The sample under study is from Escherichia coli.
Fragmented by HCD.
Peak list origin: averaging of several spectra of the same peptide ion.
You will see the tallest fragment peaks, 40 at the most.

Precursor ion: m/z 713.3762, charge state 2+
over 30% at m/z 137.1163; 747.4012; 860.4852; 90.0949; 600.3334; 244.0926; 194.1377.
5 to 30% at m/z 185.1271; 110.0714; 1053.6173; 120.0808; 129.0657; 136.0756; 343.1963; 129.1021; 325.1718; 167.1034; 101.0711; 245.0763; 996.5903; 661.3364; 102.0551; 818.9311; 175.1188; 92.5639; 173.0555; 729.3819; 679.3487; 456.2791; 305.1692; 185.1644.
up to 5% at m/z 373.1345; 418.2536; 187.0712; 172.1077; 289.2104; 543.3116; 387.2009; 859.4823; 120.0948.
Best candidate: AGDEGK(+8)LFGSIGTR(+10) (confidence 0.99)
Theoretical neutral mass: 1424.7379 Da
Taxon: Escherichia coli
Residues whose order the peaks leave open: A1-G2, G12-T13
Matched peaks:
101.0711	a2
102.0551	E immonium
120.0808	F immonium
129.0657	b2
173.0555	GD internal
185.1271	y1
187.0712	EG internal
194.1377	GK(+8) internal
244.0926	b3
245.0763	DE internal
343.1963	y3
373.1345	b4
456.2791	y4
543.3116	y5
600.3334	y6
661.3364	b7-18
679.3487	b7
747.4012	y7
860.4852	y8
996.5903	y9
1053.6173	y10